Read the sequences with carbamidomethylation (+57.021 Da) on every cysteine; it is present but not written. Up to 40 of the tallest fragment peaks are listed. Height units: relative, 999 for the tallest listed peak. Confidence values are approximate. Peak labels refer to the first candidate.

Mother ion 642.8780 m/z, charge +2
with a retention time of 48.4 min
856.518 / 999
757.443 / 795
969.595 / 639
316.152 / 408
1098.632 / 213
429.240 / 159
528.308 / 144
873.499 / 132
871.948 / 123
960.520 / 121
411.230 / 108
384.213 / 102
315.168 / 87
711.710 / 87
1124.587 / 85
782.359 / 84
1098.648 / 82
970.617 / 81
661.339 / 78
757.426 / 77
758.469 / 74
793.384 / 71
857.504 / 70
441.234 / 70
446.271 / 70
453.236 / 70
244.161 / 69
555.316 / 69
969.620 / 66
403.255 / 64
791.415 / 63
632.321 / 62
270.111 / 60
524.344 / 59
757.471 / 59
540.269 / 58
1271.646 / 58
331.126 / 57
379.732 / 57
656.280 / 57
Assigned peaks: y8 856.52, y7 757.44, y9 969.60, b3 316.15, b4 429.24, b5 528.31, b4-H2O 411.23, y3-H2O 315.17, y10 1098.65, int(PTLE) 441.23
Peptide candidates:
#1 SVEIVLPTLEGK [0.90]
Modifications: none; Bonds covered: 4 of 11; Precursor neutral mass: 1283.741 Da

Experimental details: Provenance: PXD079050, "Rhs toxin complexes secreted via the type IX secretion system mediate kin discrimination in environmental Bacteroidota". Organism of origin: Chryseobacterium nematophagum. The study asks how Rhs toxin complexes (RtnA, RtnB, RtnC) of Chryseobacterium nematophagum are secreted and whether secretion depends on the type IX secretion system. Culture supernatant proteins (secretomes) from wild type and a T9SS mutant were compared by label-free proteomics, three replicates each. Sample conditions: material: culture supernatant (secreted proteins); genotype: wild type; time: overnight culture; extract: TCA precipitation. Proteins were subjected to digestion with trypsin. The experiment used timsTOF HT as its mass spectrometer.